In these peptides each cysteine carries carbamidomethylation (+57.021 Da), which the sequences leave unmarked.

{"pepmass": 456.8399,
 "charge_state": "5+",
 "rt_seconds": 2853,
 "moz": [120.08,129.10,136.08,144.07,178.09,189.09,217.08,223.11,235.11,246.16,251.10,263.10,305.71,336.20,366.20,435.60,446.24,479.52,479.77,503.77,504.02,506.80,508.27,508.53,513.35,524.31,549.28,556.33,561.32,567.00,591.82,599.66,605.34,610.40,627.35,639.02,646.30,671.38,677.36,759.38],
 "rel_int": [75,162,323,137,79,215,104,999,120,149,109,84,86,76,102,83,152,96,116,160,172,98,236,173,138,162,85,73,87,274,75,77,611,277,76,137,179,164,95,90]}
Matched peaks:
m/z 246.16: y2
m/z 446.24: y4
m/z 671.38: y6
m/z 336.20: y6(2+)
m/z 506.80: y9(2+)
m/z 556.33: y10(2+)
m/z 524.31: y14(3+)
m/z 567.00: y15(3+)
m/z 605.34: y16(3+)
m/z 639.02: y17(3+)
m/z 677.36: y18(3+)
m/z 251.10: b2
m/z 223.11: a2
m/z 189.09: internal DT-CO
m/z 217.08: internal DT
m/z 120.08: immonium F
m/z 136.08: immonium Y
Best match: SYDTDQGRVFVKVNPKAEAR
Assignment confidence: almost certain
Elemental formula: C99H158N30O32; Theoretical neutral mass: 2279.1658 Da; Error: -1.2 ppm; Protein's organism: Homo sapiens; Order not shown by the fragments: S1-Y2, G7-F10, K12-N14, P15-K16, A17-E18, A19-R20

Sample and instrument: The sample comes from Homo sapiens. The sample: material: cultured breast cancer cells. Digestion protease: trypsin. Dissociation method: HCD.